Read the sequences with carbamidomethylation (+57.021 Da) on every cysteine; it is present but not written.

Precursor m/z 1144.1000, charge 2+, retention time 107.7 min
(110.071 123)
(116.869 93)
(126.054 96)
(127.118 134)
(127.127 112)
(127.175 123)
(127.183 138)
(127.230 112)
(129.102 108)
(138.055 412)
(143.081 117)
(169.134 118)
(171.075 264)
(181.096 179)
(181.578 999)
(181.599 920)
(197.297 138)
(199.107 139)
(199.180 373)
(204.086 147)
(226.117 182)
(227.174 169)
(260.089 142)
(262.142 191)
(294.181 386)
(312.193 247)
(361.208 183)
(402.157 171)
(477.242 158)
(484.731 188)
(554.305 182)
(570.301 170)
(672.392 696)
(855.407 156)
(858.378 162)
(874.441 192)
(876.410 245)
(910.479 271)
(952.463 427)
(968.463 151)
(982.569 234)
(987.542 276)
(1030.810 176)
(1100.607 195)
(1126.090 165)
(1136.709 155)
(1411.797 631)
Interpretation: LISGDSSSEPTLLLSDPTLVDK - very likely, 90%
Theoretical neutral mass: 2286.1842 Da; Precursor mass error: +0.5 ppm; Explained intensity: 37%; Bonds covered: 8 of 21; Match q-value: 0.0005; Source protein: Collagen alpha-1(XXVIII) chain (COL28A1, Q2UY09); Residues: 201-222; Protein's organism: Homo sapiens
Labelled peaks: y2 at 262.142, y3 at 361.208, y6 at 672.392, y8 at 874.441, y9 at 987.542, y10 at 1100.607, y13 at 1411.797, b2 at 227.174, b9 at 876.410, y1-H2O at 129.102, b9-H2O at 858.378, a2 at 199.180, int(SGD) at 260.089, int(PTL-H2O) at 294.181, int(PTL) at 312.193

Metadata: The sample is from Homo sapiens. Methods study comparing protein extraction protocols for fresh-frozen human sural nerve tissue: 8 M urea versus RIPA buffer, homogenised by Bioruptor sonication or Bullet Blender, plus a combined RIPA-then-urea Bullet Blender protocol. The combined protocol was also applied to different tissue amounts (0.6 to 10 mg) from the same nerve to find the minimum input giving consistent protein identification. Experimental condition: material: sural nerve tissue, fresh frozen; extract: 8 M urea, Bioruptor sonication. enzyme=trypsin. Instrument: Orbitrap Eclipse, HCD.